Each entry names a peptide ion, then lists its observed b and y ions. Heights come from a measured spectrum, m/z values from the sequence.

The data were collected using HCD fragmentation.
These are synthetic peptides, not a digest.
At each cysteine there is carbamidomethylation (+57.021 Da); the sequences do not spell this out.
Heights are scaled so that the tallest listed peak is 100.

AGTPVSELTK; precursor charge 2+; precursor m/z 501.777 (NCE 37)
-----
129.0659|10 [b2]
147.1128|26 [y1]
230.1135|18 [b3]
248.1605|36 [y2]
289.1632|1 [y5++]
327.1663|1 [b4]
361.2445|23 [y3]
387.2238|79 [y7++]
426.2347|1 [b5]
437.7477|2 [y8++]
490.2871|10 [y4]
513.2667|1 [b6]
577.3192|100 [y5]
676.3876|63 [y6]
773.4404|72 [y7]
874.4880|2 [y8]
931.5095|2 [y9]
-----

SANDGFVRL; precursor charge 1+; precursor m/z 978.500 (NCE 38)
-----
159.0764|7 [b2]
273.1194|3 [b3]
288.2030|8 [y2]
387.2714|4 [y3]
388.1463|8 [b4]
445.1678|9 [b5]
534.3398|2 [y4]
591.3613|100 [y5]
592.2361|8 [b6]
691.3046|2 [b7]
706.3882|4 [y6]
847.4057|9 [b8]
-----

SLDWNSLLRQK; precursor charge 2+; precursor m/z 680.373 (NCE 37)
-----
147.1128|20 [y1]
201.1234|65 [b2]
275.1714|10 [y2]
316.1503|58 [b3]
431.2725|31 [y3]
502.2296|7 [b4]
522.8011|14 [y8++]
544.3566|33 [y4]
657.4406|30 [y5]
744.4727|71 [y6]
858.5156|100 [y7]
1044.5948|58 [y8]
1159.6218|59 [y9]
-----

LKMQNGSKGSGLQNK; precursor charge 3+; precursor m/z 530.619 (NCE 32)
-----
147.1128|8 [y1]
242.1863|12 [b2]
261.1557|15 [y2]
373.2268|3 [b3]
389.2143|3 [y3]
416.2378|2 [y8++]
502.2984|1 [y4]
544.7795|1 [b11++]
545.2860|10 [y11++]
559.3198|4 [y5]
601.3215|6 [b12++]
609.3153|12 [y12++]
646.3519|3 [y6]
665.3508|2 [b13++]
674.8355|100 [y13++]
703.3734|19 [y7]
722.3723|2 [b14++]
738.8830|27 [y14++]
759.3818|2 [b7]
831.4683|3 [y8]
918.5003|1 [y9]
975.5218|4 [y10]
1089.5647|8 [y11]
-----

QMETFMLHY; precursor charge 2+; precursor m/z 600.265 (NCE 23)
-----
182.0812|10 [y1]
260.1064|26 [b2]
319.1401|41 [y2]
355.6702|2 [y5++]
389.1489|10 [b3]
406.1940|10 [y6++]
432.2242|38 [y3]
470.7153|9 [y7++]
490.1966|4 [b4]
509.7279|18 [b8++]
536.2355|2 [y8++]
563.2646|100 [y4]
637.2650|2 [b5]
710.3331|81 [y5]
768.3055|2 [b6]
811.3807|67 [y6]
881.3896|3 [b7]
940.4233|62 [y7]
1018.4485|2 [b8]
1071.4637|10 [y8]
-----

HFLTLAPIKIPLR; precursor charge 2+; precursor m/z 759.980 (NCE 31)
-----
175.1190|22 [y1]
285.1346|99 [b2]
385.2558|17 [y3]
398.2187|21 [b3]
418.7895|4 [y7++]
454.3080|4 [y8++]
498.3398|7 [y4]
499.2664|15 [b4]
612.3504|13 [b5]
617.9159|9 [y11++]
626.4348|4 [y5]
683.3875|35 [b6]
691.4501|21 [y12++]
836.5717|100 [y7]
907.6088|56 [y8]
1020.6928|29 [y9]
1121.7405|53 [y10]
1134.7034|4 [b10]
1234.8246|82 [y11]
1344.8402|4 [b12]
1381.8929|20 [y12]
-----

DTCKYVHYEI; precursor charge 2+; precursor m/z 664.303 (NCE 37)
-----
132.1019|26 [y1]
217.0819|45 [b2]
261.1445|7 [y2]
330.6712|5 [y5++]
377.1125|23 [b3]
424.2078|14 [y3]
452.7027|84 [b7++]
505.2075|16 [b4]
534.2344|16 [b8++]
556.2657|9 [y8++]
561.2667|82 [y4]
598.7557|16 [b9++]
660.3351|32 [y5]
668.2708|67 [b5]
767.3392|100 [b6]
823.3985|23 [y6]
904.3982|75 [b7]
951.4935|20 [y7]
1067.4615|10 [b8]
1111.5240|7 [y8]
-----

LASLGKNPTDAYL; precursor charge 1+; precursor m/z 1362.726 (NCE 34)
-----
185.1284|18 [b2]
272.1605|58 [b3]
295.1652|6 [y2]
385.2445|11 [b4]
442.2660|15 [b5]
570.3610|27 [b6]
679.3297|32 [y6]
684.4039|100 [b7]
781.4567|6 [b8]
793.3727|5 [y7]
882.5043|5 [b9]
921.4677|5 [y8]
978.4891|8 [y9]
997.5313|14 [b10]
1068.5684|13 [b11]
1178.6052|6 [y11]
-----